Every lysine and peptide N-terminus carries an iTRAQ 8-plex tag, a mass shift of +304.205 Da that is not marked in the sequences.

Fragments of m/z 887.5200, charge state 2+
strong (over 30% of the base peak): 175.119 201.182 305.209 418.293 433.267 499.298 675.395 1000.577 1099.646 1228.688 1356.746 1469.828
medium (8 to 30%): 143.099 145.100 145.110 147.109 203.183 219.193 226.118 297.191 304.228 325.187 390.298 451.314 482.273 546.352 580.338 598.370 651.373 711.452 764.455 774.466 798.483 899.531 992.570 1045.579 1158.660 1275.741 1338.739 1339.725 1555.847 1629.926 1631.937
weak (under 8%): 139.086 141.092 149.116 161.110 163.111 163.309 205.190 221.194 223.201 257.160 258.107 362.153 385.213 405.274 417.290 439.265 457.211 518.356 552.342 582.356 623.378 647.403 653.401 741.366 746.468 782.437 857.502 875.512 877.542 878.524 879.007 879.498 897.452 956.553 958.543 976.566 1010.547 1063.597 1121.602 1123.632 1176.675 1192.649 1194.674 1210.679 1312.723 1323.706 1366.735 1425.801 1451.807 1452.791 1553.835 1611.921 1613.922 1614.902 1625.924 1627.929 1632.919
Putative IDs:
#1 IQEVTTSLVPGAVR - 99%
Bond coverage: 10 of 13; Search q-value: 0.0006; Protein match: Resistin (RETN, Q762I5)
Fragment ions:
175.119: y1
499.298: y5
598.370: y6
711.452: y7
798.483: y8
899.531: y9
1000.577: y10
1099.646: y11
1228.688: y12
1356.746: y13
418.293: b1
546.352: b2
675.395: b3
774.466: b4
875.512: b5
976.566: b6
1063.597: b7
1176.675: b8
1275.741: b9
257.160: y2-NH3
482.273: y5-NH3
1210.679: y12-H2O
1338.739: y13-H2O
1339.725: y13-NH3
857.502: b5-H2O
958.543: b6-H2O
1045.579: b7-H2O
1158.660: b8-H2O
390.298: a1
518.356: a2
647.403: a3
746.468: a4
878.524: precursor-H2O^2
879.007: precursor-NH3^2
226.118: internal PGA
258.107: internal QE
325.187: internal VPGA
Another precursor seems to contribute: QFAILDEAMK/2 at m/z 887.50, with y1 451.314, b2 580.338, y2 582.356, b3 651.373, b4 764.455, y4 782.437, b5 877.542, b6 992.570, y6 1010.547, y7 1123.632, b8 1192.649, y8 1194.674

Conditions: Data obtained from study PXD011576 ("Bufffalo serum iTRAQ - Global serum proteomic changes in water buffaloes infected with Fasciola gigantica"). Taxonomy: Bos taurus. The sample: material: serum; extract: abundant protein depletion (ProteoMiner), tryptic peptides. Enzyme used for proteolysis: trypsin. Acquired on LTQ Orbitrap with HCD.